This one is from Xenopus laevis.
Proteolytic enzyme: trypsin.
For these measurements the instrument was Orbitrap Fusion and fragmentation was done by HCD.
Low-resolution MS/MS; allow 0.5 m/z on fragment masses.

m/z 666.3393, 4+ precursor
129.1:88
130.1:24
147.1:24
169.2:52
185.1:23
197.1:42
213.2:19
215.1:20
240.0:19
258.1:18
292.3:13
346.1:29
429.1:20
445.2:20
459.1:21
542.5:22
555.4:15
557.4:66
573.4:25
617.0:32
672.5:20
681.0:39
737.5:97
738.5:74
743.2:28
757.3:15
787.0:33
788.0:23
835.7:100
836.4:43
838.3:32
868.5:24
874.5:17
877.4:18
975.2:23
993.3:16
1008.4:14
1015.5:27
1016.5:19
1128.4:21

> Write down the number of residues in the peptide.
It has 23 residues.

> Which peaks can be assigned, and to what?
ion	m/z
y1-18	129.1
y1	147.1
b2-18	240.0
b2	258.1
y3	346.1
y4	445.2
y5-18	555.4
y15(3+)	557.4
y5	573.4
y12(2+)	681.0
y13(2+)	737.5
b6-18	743.2
y14(2+)	787.0
y15(2+)	835.7
y8	868.5
y16-17(2+) or y16-18(2+)	877.4
b8	993.3
y9	1015.5
y9 isotope	1016.5

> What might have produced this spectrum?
{"EQYKPDMTPVLECIFSHAQVAKK": "99%"}